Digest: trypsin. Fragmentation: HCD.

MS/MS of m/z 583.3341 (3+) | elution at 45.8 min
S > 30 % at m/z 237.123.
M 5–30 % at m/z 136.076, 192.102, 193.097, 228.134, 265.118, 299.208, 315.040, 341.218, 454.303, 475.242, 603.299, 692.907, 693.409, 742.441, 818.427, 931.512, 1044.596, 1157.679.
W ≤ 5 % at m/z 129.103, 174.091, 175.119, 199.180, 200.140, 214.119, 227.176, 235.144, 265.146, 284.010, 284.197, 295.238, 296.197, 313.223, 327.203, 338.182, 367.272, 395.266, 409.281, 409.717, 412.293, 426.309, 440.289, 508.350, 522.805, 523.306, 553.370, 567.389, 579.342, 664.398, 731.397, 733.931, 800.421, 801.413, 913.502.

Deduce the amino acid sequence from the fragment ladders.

For precursor m/z 583.3341 and charge 3+: neutral mass 1746.980 Da.

y series, C-terminal residue first, counted from water plus a proton (19.018):
y1 175.119: +156.101 = R
y2 338.182: +163.063 = Y
y3 475.242: +137.060 = H
y4 603.299: +128.057 = Q
y5 731.397: +128.098 = K
y6 818.427: +87.030 = S
y7 931.512: +113.085 = L/I
y8 1044.596: +113.084 = L/I
y9 1157.679: +113.083 = L/I
Gap from the last y ion to MH+: 590.31 = a stretch of undetermined residues

Reading, N- to C-terminus: <590.31>LLLSKQHYR (unresolved stretches are given as masses). Mass does not tell L from I, so L stands for either.

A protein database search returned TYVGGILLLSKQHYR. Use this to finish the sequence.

The gap of 590.31 is TYVGGI, calculated 590.306.
Peptide mass: 1746.978 Da (calculated).

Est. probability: 99%
Fragment assignments:
- Imm-Y, 136.076
- y1+, 175.119
- internal IL-CO, 199.180
- internal VGG, 214.119
- internal IL, 227.176
- internal GGI, 228.134
- a2+, 237.123
- b2+, 265.118
- internal GIL, 284.197
- internal VGGI, 327.203
- y2+, 338.182
- internal GGIL, 341.218
- y6++, 409.717
- y3+, 475.242
- y8++, 522.805
- y8++ isotope, 523.306
- y9++, 579.342
- y4+, 603.299
- y11++, 664.398
- y12++, 692.907
- y12++ isotope, 693.409
- y5+, 731.397
- y13-NH3++, 733.931
- y13++, 742.441
- y6-H2O+, 800.421
- y6+, 818.427
- y7-H2O+, 913.502
- y7+, 931.512
- y8+, 1044.596
- y9+, 1157.679